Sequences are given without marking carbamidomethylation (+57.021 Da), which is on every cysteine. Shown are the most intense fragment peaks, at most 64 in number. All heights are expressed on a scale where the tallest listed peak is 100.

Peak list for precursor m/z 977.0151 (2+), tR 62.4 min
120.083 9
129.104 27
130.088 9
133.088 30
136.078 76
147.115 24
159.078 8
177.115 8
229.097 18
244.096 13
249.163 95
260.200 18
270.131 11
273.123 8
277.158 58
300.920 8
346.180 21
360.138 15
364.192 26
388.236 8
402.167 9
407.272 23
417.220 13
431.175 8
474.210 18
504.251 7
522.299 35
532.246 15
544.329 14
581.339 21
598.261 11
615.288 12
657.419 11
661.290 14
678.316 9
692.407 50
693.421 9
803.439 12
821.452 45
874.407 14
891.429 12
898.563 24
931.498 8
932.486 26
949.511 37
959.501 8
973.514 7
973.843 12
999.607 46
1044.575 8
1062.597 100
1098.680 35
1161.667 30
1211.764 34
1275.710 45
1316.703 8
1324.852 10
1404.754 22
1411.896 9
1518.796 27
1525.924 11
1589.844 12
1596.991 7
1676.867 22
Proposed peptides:
1. YLSANENVLQEGIDFLK (0.99)
Formula: C88H137N21O29
Calculated mass: 1951.9891 Da
Precursor error: +13.6 ppm
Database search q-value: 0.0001
Measured neutral mass: 1952.016 Da
Stretches of unproven order: Y1-L2, G12-I13
What each peak is:
| m/z | ion |
|---|---|
| 147.115 | y1 |
| 260.200 | y2 |
| 407.272 | y3 |
| 522.299 | y4 |
| 692.407 | y6 |
| 821.452 | y7 |
| 949.511 | y8 |
| 1062.597 | y9 |
| 1161.667 | y10 |
| 581.339 | y10++ |
| 1275.710 | y11 |
| 1404.754 | y12 |
| 1518.796 | y13 |
| 1589.844 | y14 |
| 1676.867 | y15 |
| 277.158 | b2 |
| 364.192 | b3 |
| 678.316 | b6 |
| 891.429 | b8 |
| 129.104 | y1-H2O |
| 130.088 | y1-NH3 |
| 803.439 | y7-H2O |
| 931.498 | y8-H2O |
| 932.486 | y8-NH3 |
| 346.180 | b3-H2O |
| 417.220 | b4-H2O |
| 532.246 | b5-NH3 |
| 661.290 | b6-NH3 |
| 874.407 | b8-NH3 |
| 249.163 | a2 |
| 159.078 | int(SA) |
| 244.096 | int(NE) |
| 273.123 | int(SAN) |
| 402.167 | int(SANE) |
| 120.083 | imm. F |
| 136.078 | imm. Y |

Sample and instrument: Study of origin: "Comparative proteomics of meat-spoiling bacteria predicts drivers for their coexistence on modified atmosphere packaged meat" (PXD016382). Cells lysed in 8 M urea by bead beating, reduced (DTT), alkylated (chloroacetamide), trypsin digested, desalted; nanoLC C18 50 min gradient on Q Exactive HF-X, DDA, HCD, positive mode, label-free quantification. Experimental condition: material: bacterial cells; medium: meat simulation medium; time: exponential growth phase. Digestion was done with trypsin. For these measurements the instrument was Q Exactive HF-X and fragmentation was done by HCD.